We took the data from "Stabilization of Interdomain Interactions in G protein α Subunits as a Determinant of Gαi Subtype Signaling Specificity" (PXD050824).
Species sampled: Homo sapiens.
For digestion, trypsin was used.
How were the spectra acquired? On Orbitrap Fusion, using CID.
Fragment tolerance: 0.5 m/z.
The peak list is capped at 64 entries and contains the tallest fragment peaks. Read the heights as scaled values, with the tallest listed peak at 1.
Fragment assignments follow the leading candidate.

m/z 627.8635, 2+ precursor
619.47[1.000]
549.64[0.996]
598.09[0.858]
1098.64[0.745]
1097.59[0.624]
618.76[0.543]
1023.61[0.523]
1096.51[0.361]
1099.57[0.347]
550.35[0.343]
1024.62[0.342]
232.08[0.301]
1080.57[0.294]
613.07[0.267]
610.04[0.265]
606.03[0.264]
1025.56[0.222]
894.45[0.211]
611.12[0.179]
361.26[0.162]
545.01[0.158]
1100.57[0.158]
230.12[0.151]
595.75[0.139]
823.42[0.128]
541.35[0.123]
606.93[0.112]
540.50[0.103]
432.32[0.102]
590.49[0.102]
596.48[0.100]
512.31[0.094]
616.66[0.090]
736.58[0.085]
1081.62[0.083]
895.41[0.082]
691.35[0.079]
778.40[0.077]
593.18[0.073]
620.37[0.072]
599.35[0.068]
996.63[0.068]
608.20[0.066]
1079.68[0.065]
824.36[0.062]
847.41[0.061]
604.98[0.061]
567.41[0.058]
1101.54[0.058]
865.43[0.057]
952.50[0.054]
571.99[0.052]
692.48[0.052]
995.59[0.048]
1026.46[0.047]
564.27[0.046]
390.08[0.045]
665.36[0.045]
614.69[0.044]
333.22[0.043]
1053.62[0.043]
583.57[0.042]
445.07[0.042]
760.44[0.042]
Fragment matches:
232.08 → y2
361.26 → y3
512.31 → b5^2+
618.76 → parent-H2O^2+
894.45 → b4
895.41 → b4 M+1
995.59 → a5
1023.61 → b5
1024.62 → b5 M+1
1080.57 → b6
1081.62 → b6 M+1
Best match: (+229.16)-SYK(+229.16)GEGR
Certainty: 0.75